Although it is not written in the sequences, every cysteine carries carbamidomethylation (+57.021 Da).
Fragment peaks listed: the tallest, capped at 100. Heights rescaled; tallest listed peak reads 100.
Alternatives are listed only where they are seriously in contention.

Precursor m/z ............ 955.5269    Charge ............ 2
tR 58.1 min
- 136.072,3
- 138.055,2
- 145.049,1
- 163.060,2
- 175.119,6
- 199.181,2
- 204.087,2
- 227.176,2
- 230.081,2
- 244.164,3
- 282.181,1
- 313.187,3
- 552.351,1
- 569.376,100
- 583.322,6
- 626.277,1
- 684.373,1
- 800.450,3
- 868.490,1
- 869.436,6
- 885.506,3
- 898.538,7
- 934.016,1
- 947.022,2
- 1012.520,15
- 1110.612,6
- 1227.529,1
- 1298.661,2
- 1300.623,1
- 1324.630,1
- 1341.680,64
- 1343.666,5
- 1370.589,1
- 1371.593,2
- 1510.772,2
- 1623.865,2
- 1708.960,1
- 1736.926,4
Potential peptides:
1. IIMATNRPDTLDPALLR | 90%
Molecular formula: C83H144N24O25S | Theoretical neutral mass: 1909.0455 Da | Intensity explained: 78% | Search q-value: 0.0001 | Protein: AAA+ ATPase domain-containing protein (SMACR_00315, A0A8S9A1C7) | Residues: 276-292 | Protein's organism: Sordaria macrospora
Peaks accounted for:
  175.119 y1
  199.181 a2
  227.176 b2
  282.181 int PAL
  552.351 y5-NH3
  569.376 y5
  800.450 b7
  898.538 y8
  947.022 p-NH3^2
  1012.520 b9
  1110.612 y10
  1341.680 b12

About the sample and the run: The biological source of the sample is Sordaria macrospora. Digestion of the proteins employed trypsin.